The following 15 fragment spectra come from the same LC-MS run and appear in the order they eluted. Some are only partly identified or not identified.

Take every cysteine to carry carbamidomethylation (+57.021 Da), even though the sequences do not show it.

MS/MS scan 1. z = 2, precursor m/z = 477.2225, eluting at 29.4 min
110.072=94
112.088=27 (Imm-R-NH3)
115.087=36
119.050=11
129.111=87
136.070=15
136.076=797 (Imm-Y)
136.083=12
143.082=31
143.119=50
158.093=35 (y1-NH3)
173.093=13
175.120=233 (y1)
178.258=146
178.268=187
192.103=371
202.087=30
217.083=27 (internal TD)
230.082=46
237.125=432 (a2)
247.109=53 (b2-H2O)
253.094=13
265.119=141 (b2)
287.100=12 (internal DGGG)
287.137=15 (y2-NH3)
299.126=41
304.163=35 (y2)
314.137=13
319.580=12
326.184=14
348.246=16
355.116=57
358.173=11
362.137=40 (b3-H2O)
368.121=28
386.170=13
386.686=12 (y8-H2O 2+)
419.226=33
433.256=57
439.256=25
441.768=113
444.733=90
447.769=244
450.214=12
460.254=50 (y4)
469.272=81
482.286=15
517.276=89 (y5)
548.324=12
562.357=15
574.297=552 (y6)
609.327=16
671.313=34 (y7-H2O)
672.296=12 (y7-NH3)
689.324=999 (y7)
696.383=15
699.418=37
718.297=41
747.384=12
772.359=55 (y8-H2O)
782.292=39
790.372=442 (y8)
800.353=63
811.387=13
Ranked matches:
1. YTDGGGVER (0.99)
Explained intensity: 64% | Backbone bonds with an ion: 7 of 8 | From protein: histidine kinase (ragB, Q2KAN6)

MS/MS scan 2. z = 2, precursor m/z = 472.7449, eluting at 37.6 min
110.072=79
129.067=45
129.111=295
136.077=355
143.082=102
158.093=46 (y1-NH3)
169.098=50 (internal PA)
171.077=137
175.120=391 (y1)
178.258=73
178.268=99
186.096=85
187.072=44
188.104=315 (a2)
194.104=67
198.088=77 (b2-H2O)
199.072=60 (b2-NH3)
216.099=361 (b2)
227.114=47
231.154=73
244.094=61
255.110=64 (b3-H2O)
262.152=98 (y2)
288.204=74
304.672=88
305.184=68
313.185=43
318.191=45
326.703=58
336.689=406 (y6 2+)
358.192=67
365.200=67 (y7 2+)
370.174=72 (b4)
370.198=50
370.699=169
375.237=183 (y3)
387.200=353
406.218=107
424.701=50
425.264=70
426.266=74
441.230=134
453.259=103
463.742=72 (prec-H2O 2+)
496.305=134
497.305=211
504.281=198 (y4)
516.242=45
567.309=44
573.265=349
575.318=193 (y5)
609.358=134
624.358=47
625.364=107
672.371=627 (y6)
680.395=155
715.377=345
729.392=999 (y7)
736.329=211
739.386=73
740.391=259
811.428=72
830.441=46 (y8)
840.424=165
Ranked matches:
1. NTGPAELSR (0.99)
Explained intensity: 44% | Backbone bonds with an ion: 8 of 8 | From protein: Glycerol kinase (glpKch2, Q2K5J8)

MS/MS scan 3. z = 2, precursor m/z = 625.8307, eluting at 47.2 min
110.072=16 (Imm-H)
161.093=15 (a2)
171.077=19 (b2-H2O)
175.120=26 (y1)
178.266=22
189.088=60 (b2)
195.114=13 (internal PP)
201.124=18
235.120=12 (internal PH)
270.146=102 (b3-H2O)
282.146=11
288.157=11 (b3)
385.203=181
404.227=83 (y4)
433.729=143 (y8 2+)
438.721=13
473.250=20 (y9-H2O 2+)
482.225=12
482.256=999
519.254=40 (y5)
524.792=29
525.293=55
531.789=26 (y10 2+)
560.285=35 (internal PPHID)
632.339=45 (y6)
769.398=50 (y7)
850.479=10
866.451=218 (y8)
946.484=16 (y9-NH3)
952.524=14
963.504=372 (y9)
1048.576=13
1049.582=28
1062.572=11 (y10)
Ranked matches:
1. TSVPPHIDAGTR (0.99)
Explained intensity: 49% | Backbone bonds with an ion: 8 of 11 | From protein: Elongation factor P (efp, Q2K302)

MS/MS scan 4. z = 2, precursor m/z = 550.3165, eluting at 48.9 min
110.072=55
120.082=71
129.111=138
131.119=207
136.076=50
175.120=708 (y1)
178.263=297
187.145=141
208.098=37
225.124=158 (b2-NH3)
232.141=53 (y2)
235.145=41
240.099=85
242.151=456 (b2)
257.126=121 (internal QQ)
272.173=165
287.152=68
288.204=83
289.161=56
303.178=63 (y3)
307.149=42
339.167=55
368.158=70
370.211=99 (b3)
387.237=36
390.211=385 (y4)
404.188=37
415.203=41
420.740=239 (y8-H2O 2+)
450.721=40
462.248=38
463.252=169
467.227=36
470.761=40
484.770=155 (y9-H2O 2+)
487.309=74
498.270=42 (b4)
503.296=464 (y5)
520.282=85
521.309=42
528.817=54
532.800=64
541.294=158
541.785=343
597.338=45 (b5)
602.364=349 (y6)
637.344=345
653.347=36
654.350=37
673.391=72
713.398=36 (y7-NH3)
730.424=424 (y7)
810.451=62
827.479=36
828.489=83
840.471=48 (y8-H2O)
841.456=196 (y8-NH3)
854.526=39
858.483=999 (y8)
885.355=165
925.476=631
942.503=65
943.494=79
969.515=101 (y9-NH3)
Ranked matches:
1. LQQQVISAGR (0.99)
Explained intensity: 53% | Backbone bonds with an ion: 8 of 9 | From protein: Uncharacterized protein (RHE_PF00257, Q2JZ39)

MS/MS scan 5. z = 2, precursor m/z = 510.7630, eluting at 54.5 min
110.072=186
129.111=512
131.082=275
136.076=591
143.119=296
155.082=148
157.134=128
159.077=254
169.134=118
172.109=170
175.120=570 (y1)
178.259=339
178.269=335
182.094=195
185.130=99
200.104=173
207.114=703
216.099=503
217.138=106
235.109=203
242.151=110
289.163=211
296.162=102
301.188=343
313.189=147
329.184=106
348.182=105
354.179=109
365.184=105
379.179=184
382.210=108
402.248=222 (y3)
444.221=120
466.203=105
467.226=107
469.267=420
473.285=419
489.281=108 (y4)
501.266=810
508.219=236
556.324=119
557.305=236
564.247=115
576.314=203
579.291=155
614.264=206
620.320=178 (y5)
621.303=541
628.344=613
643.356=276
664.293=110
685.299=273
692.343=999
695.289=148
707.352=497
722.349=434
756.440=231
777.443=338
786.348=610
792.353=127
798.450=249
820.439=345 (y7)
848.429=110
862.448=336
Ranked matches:
1. AEVTMSQVR (0.90)
Explained intensity: 8% | Backbone bonds with an ion: 5 of 8 | From protein: Tryptophan--tRNA ligase (trpS, Q2KD81)
Likely co-fragmented peptide: AYTAM(ox)YER, charge 2, m/z 510.73; its peaks: b2 235.109, y3 467.226, y4 614.264, y5 685.299, y6 786.348

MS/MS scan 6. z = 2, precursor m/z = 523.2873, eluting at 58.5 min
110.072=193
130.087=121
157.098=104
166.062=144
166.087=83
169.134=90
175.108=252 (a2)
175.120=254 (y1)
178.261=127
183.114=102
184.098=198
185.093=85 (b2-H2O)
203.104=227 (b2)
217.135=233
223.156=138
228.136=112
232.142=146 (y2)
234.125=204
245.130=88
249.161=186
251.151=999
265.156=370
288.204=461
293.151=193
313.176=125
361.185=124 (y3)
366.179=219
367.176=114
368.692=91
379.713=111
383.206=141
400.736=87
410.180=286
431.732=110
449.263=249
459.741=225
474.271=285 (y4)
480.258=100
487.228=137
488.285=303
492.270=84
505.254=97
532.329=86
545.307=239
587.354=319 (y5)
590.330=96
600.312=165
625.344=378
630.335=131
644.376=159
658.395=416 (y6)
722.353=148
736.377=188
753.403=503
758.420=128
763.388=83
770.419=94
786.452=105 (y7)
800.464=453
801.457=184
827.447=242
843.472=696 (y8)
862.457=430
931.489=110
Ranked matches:
1. TTGQALLEGR (0.99)
Explained intensity: 22% | Backbone bonds with an ion: 8 of 9 | From protein: Oligopeptide ABC transporter, ATP-binding protein (oppD, Q2K5M1)

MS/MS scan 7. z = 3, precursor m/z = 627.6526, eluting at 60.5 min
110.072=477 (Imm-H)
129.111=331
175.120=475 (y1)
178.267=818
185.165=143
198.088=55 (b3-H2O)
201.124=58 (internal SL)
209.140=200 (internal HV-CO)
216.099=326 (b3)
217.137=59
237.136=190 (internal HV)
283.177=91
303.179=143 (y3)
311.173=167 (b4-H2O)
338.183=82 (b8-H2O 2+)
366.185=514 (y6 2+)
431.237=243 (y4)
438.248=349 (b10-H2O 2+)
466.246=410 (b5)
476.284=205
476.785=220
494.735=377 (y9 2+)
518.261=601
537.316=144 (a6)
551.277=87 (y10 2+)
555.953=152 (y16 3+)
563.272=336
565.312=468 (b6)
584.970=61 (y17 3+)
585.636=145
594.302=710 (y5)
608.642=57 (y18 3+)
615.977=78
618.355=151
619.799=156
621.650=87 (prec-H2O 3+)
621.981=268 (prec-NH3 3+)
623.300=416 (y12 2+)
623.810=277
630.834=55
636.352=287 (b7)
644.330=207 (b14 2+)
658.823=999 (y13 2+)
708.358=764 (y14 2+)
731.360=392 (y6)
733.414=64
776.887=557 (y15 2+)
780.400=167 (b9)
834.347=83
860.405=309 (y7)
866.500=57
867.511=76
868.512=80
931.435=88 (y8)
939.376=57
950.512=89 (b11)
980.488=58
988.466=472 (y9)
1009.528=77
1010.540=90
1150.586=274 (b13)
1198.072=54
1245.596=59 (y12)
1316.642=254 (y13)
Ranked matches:
1. GASLHVAGSLGAEHYQGAR (0.99)
Explained intensity: 72% | Backbone bonds with an ion: 16 of 18 | From protein: Single-stranded-DNA-specific exonuclease RecJ (recJ, Q2K916)

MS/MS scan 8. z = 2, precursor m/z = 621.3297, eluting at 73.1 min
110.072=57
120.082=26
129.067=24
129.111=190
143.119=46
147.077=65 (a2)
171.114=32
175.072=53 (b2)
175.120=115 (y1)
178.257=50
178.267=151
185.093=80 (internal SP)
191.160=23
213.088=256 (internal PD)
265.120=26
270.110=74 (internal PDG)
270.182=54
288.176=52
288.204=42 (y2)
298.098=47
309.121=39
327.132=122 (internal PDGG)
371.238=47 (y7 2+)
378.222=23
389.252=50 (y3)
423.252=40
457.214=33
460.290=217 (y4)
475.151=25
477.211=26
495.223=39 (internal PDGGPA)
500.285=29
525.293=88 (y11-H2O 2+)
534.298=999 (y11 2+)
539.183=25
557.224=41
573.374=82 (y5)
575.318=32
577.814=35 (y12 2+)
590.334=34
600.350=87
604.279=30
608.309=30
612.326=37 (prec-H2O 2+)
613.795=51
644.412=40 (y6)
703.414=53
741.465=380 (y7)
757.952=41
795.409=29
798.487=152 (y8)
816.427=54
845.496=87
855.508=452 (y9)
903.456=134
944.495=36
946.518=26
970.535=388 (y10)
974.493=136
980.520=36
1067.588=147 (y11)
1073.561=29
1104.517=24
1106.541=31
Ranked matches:
1. SSPDGGPAIATIR (0.99)
Explained intensity: 66% | Backbone bonds with an ion: 12 of 12 | From protein: Probable 3-oxoacyl-(Acyl-carrier-protein) synthase II protein (RHE_CH02475, Q2K7D4)

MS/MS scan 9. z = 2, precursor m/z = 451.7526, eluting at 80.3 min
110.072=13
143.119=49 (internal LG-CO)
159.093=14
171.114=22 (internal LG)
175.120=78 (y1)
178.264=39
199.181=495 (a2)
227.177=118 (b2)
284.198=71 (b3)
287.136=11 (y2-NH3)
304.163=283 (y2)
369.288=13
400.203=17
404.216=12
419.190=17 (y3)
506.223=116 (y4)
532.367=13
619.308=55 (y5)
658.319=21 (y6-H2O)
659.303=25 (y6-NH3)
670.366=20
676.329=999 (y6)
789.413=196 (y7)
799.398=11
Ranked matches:
1. LLGLSDER (0.60)
2. LLGISDER (0.40)

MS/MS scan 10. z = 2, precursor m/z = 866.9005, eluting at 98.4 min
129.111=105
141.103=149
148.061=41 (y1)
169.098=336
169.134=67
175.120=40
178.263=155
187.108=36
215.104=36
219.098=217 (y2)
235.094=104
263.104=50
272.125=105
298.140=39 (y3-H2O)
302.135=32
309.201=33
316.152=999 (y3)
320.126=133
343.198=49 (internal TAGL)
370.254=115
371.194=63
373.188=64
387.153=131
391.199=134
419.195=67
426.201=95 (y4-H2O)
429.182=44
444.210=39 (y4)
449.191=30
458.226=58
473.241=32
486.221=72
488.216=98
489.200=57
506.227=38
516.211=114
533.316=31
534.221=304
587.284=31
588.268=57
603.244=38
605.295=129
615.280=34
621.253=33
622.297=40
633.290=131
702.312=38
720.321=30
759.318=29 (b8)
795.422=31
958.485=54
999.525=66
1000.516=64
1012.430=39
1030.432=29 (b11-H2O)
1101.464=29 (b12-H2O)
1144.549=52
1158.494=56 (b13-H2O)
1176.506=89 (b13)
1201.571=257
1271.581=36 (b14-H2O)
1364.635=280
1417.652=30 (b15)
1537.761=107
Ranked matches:
1. ALGGESEDTSTAGLQPAE (0.90)
Explained intensity: 29% | Backbone bonds with an ion: 6 of 17 | From protein: C4-dicarboxylate transport protein (dctA, Q2K5Z8)

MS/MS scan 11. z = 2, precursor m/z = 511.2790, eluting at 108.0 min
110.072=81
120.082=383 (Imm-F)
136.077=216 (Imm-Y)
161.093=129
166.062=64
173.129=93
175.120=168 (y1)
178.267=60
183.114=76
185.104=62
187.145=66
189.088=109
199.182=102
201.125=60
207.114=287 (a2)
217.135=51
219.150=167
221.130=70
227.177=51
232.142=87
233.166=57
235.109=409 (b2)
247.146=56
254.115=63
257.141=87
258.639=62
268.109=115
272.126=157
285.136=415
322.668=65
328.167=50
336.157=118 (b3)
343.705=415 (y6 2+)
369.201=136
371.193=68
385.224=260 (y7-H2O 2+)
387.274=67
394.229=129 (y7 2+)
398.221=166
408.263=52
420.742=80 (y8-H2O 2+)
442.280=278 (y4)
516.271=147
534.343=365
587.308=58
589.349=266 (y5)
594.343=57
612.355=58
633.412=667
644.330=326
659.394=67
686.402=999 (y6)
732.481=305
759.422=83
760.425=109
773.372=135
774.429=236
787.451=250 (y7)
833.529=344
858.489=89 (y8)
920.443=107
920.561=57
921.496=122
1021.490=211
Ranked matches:
1. YATPFGPLR (0.99)
Explained intensity: 40% | Backbone bonds with an ion: 6 of 8 | From protein: Outer membrane protein, protective antigen (RHE_CH03848, Q2K3J1)
Likely co-fragmented peptide: FHIITFEGAFHGR, charge 3, m/z 511.27; its peaks: y2 232.142, b2 285.136, y3 369.201, b3 398.221, y4 516.271, y5 587.308, b5 612.355, y6 644.330, b6 759.422, y7 773.372, y8 920.443, y9 1021.490

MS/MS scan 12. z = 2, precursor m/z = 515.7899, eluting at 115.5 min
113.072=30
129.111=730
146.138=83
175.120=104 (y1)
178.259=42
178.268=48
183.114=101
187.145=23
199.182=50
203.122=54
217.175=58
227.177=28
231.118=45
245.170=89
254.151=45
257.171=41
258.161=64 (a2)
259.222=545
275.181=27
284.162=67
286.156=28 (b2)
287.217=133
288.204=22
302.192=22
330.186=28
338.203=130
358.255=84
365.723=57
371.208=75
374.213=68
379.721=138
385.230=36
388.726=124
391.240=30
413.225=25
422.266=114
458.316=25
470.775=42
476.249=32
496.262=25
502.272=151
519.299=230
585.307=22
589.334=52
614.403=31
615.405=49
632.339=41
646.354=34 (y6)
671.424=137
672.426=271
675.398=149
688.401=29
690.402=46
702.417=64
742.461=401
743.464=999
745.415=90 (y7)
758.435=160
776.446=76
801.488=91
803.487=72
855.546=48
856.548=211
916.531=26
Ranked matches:
1. WVVITEAGR (0.30)
2. WVLLTDAGR (0.20)
3. TADAVNGLLR isolated at M+1 (0.10)
Likely co-fragmented peptide: MVVLLVSDR, charge 2, m/z 516.30; its peaks: b2 231.118, b3 330.186, y4 476.249, y5 589.334, y6 702.417, b7 742.461, y7 801.488

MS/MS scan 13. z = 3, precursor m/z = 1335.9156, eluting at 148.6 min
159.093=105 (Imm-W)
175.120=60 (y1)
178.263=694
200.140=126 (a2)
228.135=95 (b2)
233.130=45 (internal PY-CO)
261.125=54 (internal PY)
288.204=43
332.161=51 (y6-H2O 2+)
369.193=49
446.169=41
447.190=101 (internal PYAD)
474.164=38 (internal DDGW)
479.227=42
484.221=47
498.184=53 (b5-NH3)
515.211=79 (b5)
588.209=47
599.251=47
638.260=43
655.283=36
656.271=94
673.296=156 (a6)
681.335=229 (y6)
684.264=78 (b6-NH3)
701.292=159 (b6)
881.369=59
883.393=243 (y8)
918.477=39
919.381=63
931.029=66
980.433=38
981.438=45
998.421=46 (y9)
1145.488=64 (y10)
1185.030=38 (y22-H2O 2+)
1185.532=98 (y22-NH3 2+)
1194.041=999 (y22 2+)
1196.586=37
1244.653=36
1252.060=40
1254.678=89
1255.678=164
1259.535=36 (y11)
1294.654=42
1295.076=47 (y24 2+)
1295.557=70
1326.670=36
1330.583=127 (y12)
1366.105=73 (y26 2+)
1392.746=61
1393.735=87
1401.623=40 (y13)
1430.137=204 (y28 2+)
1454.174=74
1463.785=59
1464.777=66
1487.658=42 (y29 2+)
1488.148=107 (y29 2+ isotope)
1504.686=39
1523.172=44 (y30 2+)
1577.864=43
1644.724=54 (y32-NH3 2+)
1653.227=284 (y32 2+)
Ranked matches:
1. NLDDGWPYADGAAASDPANRPYGETAANFDSDSNTGFR (0.90)
Explained intensity: 62% | Backbone bonds with an ion: 17 of 37 | From protein: Hypothetical conserved protein (RHE_CH02220, Q2K835)

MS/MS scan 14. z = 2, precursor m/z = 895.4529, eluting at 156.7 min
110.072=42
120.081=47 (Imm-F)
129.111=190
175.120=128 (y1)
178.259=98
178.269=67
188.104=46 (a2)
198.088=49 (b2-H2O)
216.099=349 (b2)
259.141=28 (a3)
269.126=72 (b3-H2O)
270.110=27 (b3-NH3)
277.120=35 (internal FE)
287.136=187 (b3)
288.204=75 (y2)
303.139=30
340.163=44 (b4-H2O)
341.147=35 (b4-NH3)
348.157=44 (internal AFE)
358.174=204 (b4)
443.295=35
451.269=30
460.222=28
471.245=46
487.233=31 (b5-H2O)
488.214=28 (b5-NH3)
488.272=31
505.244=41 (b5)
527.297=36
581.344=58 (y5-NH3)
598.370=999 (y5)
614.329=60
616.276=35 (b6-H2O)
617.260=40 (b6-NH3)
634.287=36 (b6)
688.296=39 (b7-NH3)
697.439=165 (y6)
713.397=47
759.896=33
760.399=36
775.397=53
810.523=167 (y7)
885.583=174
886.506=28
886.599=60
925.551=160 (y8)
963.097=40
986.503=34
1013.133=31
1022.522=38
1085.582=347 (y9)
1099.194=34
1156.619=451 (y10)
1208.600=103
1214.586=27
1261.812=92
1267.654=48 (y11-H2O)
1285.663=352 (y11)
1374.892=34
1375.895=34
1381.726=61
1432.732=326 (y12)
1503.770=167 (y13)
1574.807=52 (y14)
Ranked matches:
1. NTAAFEACDLVPNVLR (0.99)
Explained intensity: 75% | Backbone bonds with an ion: 12 of 15 | From protein: L-lactate dehydrogenase (Cytochrome) protein (lldD1, Q2KD39)

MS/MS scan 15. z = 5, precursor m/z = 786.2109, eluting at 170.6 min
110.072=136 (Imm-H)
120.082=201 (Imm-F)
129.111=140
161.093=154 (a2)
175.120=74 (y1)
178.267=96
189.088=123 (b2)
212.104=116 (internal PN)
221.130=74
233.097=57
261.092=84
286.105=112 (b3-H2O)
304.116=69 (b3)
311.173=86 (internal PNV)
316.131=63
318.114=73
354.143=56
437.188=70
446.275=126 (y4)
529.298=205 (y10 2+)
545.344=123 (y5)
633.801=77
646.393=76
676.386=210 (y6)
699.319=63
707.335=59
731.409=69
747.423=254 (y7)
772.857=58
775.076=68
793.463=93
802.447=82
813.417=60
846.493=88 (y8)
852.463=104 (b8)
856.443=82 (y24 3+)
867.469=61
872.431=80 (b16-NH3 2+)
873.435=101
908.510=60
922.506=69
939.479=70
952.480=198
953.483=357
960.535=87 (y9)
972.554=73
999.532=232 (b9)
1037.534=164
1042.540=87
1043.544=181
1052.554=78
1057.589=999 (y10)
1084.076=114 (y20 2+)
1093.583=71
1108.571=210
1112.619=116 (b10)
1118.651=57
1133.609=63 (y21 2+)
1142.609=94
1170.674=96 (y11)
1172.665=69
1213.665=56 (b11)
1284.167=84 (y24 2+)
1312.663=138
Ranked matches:
1. TSDPVRPVFLTFDGEVAEGRPFAHMIPNVAMVSALR (0.99)
Explained intensity: 54% | Backbone bonds with an ion: 18 of 35 | From protein: Probable FAD-dependent monooxygenase protein (RHE_CH03976, Q2K365)
Likely co-fragmented peptide: MEGFADEFSAILSR, charge 2, m/z 786.87; its peaks: b2 261.092, b3 318.114, y6 646.393, y7 793.463, y8 922.506, y9 1037.534, y10 1108.571, y12 1312.663

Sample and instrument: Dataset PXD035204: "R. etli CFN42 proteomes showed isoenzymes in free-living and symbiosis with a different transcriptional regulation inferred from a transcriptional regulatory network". Organism: Rhizobium etli CFN 42. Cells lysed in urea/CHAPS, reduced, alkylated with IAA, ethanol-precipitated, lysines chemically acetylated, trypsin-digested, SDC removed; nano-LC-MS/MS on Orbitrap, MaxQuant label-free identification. Conditions of this sample: strain: CFN42; material: bacteroids from root nodules; setting: symbiosis with Phaseolus vulgaris; time: 18 days post-inoculation. The enzyme used for digestion was trypsin. Instrument: LTQ (fragmentation by HCD).